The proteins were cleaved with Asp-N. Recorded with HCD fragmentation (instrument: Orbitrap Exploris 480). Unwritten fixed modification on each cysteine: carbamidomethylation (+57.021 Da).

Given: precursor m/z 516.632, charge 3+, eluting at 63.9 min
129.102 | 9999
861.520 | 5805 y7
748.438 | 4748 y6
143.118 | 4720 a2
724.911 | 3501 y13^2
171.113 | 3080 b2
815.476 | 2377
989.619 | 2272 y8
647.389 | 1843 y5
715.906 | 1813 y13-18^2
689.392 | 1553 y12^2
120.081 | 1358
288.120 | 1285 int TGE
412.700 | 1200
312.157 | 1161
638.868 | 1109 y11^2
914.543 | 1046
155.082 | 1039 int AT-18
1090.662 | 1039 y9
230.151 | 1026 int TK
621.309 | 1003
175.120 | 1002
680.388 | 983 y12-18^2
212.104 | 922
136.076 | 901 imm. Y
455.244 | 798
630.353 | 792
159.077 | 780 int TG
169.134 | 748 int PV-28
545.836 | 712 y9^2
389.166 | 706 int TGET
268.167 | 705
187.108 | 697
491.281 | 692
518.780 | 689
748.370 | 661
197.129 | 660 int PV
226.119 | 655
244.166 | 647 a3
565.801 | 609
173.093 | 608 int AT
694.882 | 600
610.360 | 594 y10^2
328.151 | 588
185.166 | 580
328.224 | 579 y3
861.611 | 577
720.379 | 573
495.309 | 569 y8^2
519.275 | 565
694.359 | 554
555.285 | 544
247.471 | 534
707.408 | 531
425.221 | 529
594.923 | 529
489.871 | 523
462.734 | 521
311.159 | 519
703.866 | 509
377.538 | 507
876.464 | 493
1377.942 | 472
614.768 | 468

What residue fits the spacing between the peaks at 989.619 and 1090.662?
Between the peaks lies a gap of 101.043, matching threonine (T), for which the residue mass is 101.048.

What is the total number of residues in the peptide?
The peptide is 14 residues long.

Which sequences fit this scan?
VATGETKLTYRPVI (almost certain)

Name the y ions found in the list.
y3, y5, y6, y7, y8, y9, y10, y11, y12 and y13.

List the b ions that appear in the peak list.
b2.

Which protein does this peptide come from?
Succinate dehydrogenase [ubiquinone] flavoprotein subunit, mitochondrial (LOC113493067, A0A7E5VEH7), residues 624 to 637.

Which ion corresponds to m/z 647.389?
The ion at m/z 647.389 is y5, corresponding to the last 5 residues (YRPVI), charge 1+.